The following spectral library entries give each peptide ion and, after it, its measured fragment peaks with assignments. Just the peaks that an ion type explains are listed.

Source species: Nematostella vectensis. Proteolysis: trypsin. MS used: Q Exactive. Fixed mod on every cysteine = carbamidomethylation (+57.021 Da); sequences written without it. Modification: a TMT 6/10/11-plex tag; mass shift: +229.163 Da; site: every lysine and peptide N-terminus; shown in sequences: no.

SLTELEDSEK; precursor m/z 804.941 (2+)
230.169 : 100 "cleaved tag"
289.207 : 7 "a1"
317.201 : 36 "b1"
376.274 : 42 "y1"
402.291 : 12 "a2"
430.285 : 22 "b2"
505.318 : 7 "y2"
531.332 : 18 "b3"
592.349 : 56 "y3"
632.381 : 7 "a4"
660.375 : 39 "b4"
707.373 : 19 "y4"
773.459 : 14 "b5"
795.933 : 27 "p-H2O++"
836.416 : 17 "y5"
902.498 : 18 "b6"
949.501 : 20 "y6"
1017.526 : 43 "b7"
1078.548 : 14 "y7"
1104.555 : 7 "b8"
1179.589 : 18 "y8"
1233.601 : 14 "b9"
1292.670 : 11 "y9"
Confidence: very strong

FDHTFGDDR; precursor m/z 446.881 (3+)
110.071 : 100 "Imm-H"
112.087 : 6 "Imm-R-NH3"
120.081 : 18 "Imm-F"
158.092 : 6 "y1-NH3"
175.118 : 43 "y1"
230.169 : 7 "cleaved tag"
253.092 : 3 "int DH"
273.118 : 7 "y2-NH3"
290.145 : 60 "y2"
349.243 : 3 "a1"
377.237 : 8 "b1"
445.167 : 3 "y4-NH3"
462.193 : 21 "y4"
492.264 : 83 "b2"
592.234 : 3 "y5-NH3"
601.328 : 31 "a3"
609.261 : 24 "y5"
611.312 : 9 "b3-H2O"
629.322 : 33 "b3"
692.300 : 2 "y6-H2O"
702.375 : 4 "a4"
710.308 : 10 "y6"
712.359 : 14 "b4-H2O"
730.370 : 6 "b4"
829.356 : 3 "y7-H2O"
1031.476 : 5 "b7-H2O"
Confidence: very strong

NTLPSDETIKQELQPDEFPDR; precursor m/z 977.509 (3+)
175.118 : 100 "y1"
213.086 : 11 "int PD"
230.169 : 63 "cleaved tag"
344.212 : 31 "b1"
370.171 : 23 "y3-NH3"
387.197 : 20 "y3"
417.264 : 15 "a2"
445.259 : 58 "b2"
530.348 : 19 "a3"
534.265 : 41 "y4"
540.333 : 8 "b3-H2O"
558.343 : 71 "b3"
663.307 : 68 "y5"
857.451 : 33 "b6"
875.386 : 42 "y7"
971.501 : 8 "p-H2O+++"
1003.447 : 9 "y8"
1087.542 : 8 "b8"
1116.527 : 15 "y9"
1245.569 : 9 "y10"
1373.632 : 8 "y11"
1557.881 : 20 "b10"
1685.941 : 13 "b11"
1730.883 : 17 "y12"
1814.982 : 31 "b12"
1928.066 : 18 "b13"
2056.127 : 36 "b14"
2074.056 : 24 "y15"
2268.206 : 21 "b16"
2373.168 : 37 "y18"
2397.247 : 11 "b17"
Confidence: very strong

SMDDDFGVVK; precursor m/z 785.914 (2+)
120.081 : 8 "Imm-F"
230.169 : 100 "cleaved tag"
289.206 : 10 "a1"
317.201 : 22 "b1"
376.274 : 66 "y1"
448.241 : 8 "b2"
475.342 : 34 "y2"
563.268 : 35 "b3"
574.410 : 9 "y3"
631.431 : 20 "y4"
678.293 : 33 "b4"
776.902 : 14 "p-H2O++"
778.498 : 39 "y5"
793.320 : 59 "b5"
893.526 : 19 "y6"
940.388 : 10 "b6"
997.407 : 33 "b7"
1008.553 : 14 "y7"
1068.484 : 15 "a8"
1096.476 : 34 "b8"
1195.543 : 21 "b9"
1254.622 : 7 "y9"
Confidence: very strong

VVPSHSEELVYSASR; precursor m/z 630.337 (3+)
110.071 : 100 "Imm-H"
136.075 : 9 "Imm-Y"
158.092 : 5 "y1-NH3"
175.118 : 19 "y1"
217.081 : 4 "int SE"
225.097 : 4 "int SH"
230.169 : 18 "cleaved tag"
245.124 : 4 "y2-NH3"
301.242 : 4 "a1"
329.237 : 13 "b1"
346.123 : 4 "int SEE"
420.218 : 8 "y4"
428.306 : 27 "b2"
583.281 : 19 "y5"
584.394 : 5 "a4"
594.378 : 10 "b4-H2O"
612.390 : 38 "b4"
682.349 : 18 "y6"
721.452 : 12 "a5"
731.437 : 8 "b5-H2O"
749.448 : 10 "b5"
795.433 : 12 "y7"
808.485 : 4 "a6"
818.469 : 11 "b6-H2O"
836.480 : 13 "b6"
924.475 : 10 "y8"
947.512 : 11 "b7-H2O"
965.523 : 11 "b7"
1053.516 : 8 "y9"
1066.569 : 4 "a8"
1076.554 : 9 "b8-H2O"
1094.564 : 21 "b8"
1140.549 : 14 "y10"
1207.648 : 5 "b9"
Confidence: very strong